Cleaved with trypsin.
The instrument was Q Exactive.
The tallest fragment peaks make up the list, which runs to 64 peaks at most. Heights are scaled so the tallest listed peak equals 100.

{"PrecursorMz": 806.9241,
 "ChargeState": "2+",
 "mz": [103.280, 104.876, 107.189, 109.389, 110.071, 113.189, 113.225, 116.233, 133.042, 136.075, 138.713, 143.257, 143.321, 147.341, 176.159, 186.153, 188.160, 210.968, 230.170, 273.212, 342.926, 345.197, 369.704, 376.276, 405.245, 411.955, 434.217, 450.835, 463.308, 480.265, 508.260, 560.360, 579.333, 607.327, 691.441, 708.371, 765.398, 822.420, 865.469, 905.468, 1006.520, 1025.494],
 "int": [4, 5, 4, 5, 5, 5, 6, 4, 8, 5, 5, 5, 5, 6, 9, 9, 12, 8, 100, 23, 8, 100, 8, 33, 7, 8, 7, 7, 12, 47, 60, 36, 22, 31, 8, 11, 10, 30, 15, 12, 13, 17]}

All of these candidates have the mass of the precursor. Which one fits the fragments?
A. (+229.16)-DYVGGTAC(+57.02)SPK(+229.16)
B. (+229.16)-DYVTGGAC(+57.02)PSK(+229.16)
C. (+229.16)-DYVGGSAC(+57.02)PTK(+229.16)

B fits best.

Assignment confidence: 99%
Fragment ions:
| m/z | ion |
|---|---|
| 133.042 | imm C(cam) |
| 136.075 | imm Y |
| 230.170 | intact tag |
| 345.197 | b1+ |
| 376.276 | y1+ |
| 463.308 | y2+ |
| 480.265 | a2+ |
| 508.260 | b2+ |
| 560.360 | y3+ |
| 579.333 | a3+ |
| 607.327 | b3+ |
| 708.371 | b4+ |
| 765.398 | b5+ |
| 822.420 | b6+ |
| 905.468 | y7+ |
| 1006.520 | y8+ |